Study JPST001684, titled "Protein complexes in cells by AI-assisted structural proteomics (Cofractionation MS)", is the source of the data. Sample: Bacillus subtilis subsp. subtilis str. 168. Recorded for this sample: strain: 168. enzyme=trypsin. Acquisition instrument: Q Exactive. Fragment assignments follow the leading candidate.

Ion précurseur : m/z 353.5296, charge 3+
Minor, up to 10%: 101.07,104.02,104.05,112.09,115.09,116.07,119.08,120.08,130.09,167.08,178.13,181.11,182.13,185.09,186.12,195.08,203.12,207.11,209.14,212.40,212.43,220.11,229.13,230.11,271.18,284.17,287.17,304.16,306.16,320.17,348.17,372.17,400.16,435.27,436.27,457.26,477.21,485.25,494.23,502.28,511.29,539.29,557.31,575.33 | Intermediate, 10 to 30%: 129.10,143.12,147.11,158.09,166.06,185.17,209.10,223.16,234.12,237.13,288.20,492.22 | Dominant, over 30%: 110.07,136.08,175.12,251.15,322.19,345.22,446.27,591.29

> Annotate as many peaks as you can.
Imm-H = 110.07 | y1 = 175.12 | b2 = 251.15 | b3 = 322.19 | y3 = 345.22 | Imm-Y = 136.08 | y4 = 446.27 | y2 = 288.20 | int. HA = 209.10 | y1-NH3 = 158.09 | b4-H2O 2+ = 234.12 | a2 = 223.16 | int. HAY = 372.17 | Imm-Q = 101.07 | b4 = 485.25 | y5-NH3 = 557.31 | int. HA-CO = 181.11 | y2-NH3 = 271.18 | int. QT = 230.11 | Imm-R-NH3 = 112.09 | a4 = 457.26

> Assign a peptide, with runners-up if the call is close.
LHAYQTGLR
Assignment confidence: high

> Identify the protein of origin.
6-phosphogluconate dehydrogenase, NAD(+)-dependent, decarboxylating (gntZ, P12013), residues 397 to 405.

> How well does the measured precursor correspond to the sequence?
The deviation from the calculated m/z of 353.5296 is +0.1 ppm.